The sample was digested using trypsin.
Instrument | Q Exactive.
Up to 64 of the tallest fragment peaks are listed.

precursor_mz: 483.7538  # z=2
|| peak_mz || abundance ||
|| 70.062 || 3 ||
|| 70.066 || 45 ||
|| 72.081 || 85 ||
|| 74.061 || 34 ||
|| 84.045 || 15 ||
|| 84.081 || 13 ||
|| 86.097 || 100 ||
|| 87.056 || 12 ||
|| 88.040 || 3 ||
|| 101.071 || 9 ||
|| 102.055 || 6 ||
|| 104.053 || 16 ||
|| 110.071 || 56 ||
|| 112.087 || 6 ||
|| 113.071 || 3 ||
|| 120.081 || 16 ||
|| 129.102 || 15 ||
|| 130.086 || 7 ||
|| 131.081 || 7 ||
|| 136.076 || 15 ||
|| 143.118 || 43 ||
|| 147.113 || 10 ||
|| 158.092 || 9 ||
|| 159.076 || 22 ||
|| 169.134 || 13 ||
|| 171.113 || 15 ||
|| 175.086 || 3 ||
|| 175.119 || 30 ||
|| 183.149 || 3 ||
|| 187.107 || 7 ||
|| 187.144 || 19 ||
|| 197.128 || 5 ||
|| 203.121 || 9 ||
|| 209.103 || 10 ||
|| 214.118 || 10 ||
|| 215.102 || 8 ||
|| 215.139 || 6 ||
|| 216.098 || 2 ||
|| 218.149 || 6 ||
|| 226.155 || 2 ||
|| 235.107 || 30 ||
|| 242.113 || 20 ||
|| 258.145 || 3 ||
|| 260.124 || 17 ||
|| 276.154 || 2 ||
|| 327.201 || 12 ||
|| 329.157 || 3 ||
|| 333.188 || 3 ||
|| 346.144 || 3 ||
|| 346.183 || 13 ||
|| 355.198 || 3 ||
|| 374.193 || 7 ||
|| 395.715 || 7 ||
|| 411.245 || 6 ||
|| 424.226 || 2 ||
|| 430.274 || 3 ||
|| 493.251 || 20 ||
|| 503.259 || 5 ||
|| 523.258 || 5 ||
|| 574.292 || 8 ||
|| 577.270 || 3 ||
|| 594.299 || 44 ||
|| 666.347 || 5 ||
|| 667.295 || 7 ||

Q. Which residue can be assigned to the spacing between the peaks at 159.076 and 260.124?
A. They sit 101.048 apart, and that matches threonine (T) (residue mass 101.048).

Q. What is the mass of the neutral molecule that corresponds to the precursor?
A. Take the m/z, subtract 1.00728, multiply what remains by 2, and you get 965.493 Da.

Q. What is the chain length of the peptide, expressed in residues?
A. 9 amino acid residues.

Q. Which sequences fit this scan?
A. {"TGTITFGNR": "99%"}

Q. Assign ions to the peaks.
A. 175.119: y1 | 346.183: y3 | 493.251: y4 | 594.299: y5 | 159.076: b2 | 260.124: b3 | 158.092: y1-NH3 | 329.157: y3-NH3 | 577.270: y5-NH3 | 395.715: y7-H2O²⁺ | 424.226: y8-H2O²⁺ | 242.113: b3-H2O | 355.198: b4-H2O | 74.061: a1 | 131.081: a2 | 86.097: immonium L/I | 87.056: immonium N | 112.087: immonium R-NH3 | 120.081: immonium F

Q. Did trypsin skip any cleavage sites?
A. Missed cleavages: none.